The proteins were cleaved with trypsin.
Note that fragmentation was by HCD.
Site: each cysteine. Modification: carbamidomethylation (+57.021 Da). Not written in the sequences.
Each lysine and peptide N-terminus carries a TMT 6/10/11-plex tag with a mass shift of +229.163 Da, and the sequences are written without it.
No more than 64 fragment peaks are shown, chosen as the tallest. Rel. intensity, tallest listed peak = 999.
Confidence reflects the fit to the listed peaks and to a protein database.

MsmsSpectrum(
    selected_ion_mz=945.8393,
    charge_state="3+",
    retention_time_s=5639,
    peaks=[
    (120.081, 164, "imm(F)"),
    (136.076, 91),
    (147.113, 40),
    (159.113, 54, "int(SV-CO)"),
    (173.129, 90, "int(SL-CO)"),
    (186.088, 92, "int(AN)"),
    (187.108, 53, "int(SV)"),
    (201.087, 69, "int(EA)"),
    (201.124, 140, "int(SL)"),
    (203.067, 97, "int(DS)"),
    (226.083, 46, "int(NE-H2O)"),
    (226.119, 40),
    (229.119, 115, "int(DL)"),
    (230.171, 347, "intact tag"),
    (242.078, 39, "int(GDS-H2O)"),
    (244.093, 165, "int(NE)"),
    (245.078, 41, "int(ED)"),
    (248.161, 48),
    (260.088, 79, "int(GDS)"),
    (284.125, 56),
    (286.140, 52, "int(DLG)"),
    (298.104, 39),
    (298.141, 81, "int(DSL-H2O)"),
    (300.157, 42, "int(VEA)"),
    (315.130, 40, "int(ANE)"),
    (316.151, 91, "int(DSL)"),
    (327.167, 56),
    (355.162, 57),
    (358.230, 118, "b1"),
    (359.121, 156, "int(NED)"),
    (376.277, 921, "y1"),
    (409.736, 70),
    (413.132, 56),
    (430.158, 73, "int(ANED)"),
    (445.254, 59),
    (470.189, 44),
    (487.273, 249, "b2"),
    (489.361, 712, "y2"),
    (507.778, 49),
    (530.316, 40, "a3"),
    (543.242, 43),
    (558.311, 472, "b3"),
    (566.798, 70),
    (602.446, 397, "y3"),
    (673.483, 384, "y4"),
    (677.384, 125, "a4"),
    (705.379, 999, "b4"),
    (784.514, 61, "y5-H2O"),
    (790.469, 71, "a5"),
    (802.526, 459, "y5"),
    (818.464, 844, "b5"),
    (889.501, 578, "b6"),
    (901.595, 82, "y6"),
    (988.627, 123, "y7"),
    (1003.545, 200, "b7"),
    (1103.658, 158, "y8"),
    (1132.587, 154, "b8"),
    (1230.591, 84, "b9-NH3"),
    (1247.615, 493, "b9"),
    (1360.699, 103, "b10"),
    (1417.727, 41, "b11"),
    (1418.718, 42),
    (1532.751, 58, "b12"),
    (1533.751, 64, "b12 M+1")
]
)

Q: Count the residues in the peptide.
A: The peptide has 22 residues.

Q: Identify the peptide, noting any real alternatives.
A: QEAFLANEDLGDSLDSVEALIK (0.99)

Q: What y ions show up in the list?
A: y1, y2, y3, y4, y5, y6, y7 and y8.

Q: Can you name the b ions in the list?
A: b1, b2, b3, b4, b5, b6, b7, b8, b9, b10, b11 and b12.

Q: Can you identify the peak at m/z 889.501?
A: The m/z 889.501 peak is b6, meaning the first 6 residues (QEAFLA), charge 1+.